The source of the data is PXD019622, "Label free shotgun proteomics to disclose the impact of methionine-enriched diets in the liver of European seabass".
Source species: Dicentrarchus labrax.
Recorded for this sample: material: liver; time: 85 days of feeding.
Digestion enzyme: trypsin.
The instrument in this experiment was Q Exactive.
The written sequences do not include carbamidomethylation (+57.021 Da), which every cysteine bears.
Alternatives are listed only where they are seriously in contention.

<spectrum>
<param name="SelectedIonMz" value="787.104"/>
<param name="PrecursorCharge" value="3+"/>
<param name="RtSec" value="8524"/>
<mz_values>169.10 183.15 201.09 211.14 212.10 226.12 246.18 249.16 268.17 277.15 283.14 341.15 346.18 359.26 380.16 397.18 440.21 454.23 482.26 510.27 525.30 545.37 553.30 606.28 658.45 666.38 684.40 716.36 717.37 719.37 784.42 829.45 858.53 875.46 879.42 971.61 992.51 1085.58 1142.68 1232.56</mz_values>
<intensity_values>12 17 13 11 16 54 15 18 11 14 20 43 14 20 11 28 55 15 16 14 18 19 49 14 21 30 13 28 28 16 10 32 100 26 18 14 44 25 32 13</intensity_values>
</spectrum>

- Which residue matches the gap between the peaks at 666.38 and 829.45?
  The gap amounts to 163.07; the matching residue is tyrosine (Y) at residue mass 163.06.

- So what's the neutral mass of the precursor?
  The m/z less the proton mass (1.00728), all multiplied by 3, is 2358.290 Da.

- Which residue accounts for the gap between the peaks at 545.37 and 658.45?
  Peak-to-peak difference 113.08; matches leucine or isoleucine (L/I), residue mass 113.08.

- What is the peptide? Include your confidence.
  LPNEVIYYPQGNIAELSVLVK [secure, 99%]

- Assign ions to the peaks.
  {"246.18": "y2", "359.26": "y3", "545.37": "y5", "658.45": "y6", "858.53": "y8", "971.61": "y9", "1142.68": "y11", "684.40": "y13²⁺", "211.14": "b2", "454.23": "b4", "553.30": "b5", "666.38": "b6", "829.45": "b7", "992.51": "b8", "183.15": "a2", "525.30": "a5", "201.09": "int AE", "212.10": "int PN", "226.12": "int PQ", "249.16": "int IY-CO", "277.15": "int IY", "283.14": "int PQG", "341.15": "int PNE", "397.18": "int PQGN", "440.21": "int IYY", "510.27": "int PQGNI", "716.36": "int PNEVIY"}

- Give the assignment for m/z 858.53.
  That's y8 at m/z 858.53, in other words the last 8 residues (AELSVLVK), charge 1+.

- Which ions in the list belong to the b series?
  b2, b4, b5, b6, b7 and b8.

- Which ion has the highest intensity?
  m/z 858.53 is labelled y8, which refers to the last 8 residues (AELSVLVK), charge 1+.

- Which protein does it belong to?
  Soluble scavenger receptor cysteine-rich domain-containing protein SSC5D (LOC127367859, A0A8C4EB76), residues 1025 to 1045.